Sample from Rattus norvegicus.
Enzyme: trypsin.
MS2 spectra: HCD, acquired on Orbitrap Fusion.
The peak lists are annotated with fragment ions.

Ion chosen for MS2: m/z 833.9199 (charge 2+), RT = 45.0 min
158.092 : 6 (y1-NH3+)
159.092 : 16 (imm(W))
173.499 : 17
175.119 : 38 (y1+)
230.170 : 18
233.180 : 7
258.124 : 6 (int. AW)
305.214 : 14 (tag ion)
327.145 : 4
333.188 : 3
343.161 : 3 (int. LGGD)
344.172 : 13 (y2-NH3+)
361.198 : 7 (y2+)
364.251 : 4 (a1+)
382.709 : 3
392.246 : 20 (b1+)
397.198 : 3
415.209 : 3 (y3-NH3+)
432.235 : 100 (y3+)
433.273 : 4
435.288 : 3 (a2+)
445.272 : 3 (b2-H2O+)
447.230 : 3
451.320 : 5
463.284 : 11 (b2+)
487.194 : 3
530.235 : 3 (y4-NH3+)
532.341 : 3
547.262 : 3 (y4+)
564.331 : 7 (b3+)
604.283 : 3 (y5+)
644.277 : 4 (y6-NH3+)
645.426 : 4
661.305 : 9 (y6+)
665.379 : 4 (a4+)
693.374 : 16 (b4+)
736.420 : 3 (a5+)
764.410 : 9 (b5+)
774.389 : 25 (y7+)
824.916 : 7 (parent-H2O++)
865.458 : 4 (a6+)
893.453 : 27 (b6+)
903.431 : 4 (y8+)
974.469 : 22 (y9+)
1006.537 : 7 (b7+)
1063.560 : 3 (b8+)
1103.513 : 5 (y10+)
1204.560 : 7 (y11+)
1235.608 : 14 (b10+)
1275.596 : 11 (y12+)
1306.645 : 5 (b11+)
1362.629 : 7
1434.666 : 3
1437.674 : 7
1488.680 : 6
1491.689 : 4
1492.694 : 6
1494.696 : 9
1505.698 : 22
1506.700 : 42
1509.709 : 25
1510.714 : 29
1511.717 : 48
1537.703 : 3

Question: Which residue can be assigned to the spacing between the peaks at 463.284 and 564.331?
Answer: Between the peaks lies a gap of 101.047, matching threonine (T), for which the residue mass is 101.048.

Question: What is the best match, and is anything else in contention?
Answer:
1) [+304.2071]-SATEAELGGDAWR | 99%